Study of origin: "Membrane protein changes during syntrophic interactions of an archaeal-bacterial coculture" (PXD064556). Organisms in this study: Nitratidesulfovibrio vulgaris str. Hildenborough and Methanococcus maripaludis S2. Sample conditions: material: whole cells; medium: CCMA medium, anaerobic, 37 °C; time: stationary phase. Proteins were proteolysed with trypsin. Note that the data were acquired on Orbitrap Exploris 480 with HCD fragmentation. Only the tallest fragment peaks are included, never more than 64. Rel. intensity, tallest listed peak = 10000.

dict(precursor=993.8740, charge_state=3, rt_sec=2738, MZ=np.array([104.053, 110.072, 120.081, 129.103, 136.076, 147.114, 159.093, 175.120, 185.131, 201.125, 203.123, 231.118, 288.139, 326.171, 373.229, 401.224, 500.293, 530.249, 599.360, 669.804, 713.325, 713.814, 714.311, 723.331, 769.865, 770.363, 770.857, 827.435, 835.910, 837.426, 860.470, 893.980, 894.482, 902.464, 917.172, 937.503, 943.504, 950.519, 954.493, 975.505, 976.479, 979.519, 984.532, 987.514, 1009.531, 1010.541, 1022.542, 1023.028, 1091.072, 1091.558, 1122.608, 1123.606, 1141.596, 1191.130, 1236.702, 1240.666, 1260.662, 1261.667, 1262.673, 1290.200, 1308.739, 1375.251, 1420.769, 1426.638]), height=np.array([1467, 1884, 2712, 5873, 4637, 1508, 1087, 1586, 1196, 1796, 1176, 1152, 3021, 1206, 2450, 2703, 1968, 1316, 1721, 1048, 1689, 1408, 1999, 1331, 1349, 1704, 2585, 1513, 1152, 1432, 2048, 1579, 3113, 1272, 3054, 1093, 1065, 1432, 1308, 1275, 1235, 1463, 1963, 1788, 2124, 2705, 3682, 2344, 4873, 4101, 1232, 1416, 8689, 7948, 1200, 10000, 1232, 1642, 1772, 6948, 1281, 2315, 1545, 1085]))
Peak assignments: 104.053 = Imm-M | 110.072 = Imm-H | 175.120 = y1+ | 185.131 = int(LA) | 201.125 = int(VT) | 203.123 = a2+ | 231.118 = b2+ | 288.139 = b3+ | 373.229 = a4+ | 401.224 = b4+ | 500.293 = b5+ | 599.360 = b6+ | 837.426 = y15++ | 893.980 = y16++ | 894.482 = y16++ iso1 | 917.172 = y26+++ | 943.504 = y17++ | 1022.542 = y19++ | 1091.072 = y20++ | 1141.596 = y21++ | 1191.130 = y22++ | 1240.666 = y23++ | 1290.200 = y24++ | 1375.251 = y26++
Top hit: MVGIVVVTHSAVLGQGLRELAEQMTQGR (good, 90%)
Modifications: none
Chemical formula: C127H219N39O39S2
Precursor mass error: +7.0 ppm
Matched intensity: 51%
Bond coverage: 12 of 27
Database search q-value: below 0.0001
From protein: Multiphosphoryl transfer protein, putative (DVU_0981, Q72DE8)
Residues the ladder does not order: M1-V2, S10-A11, G14-G27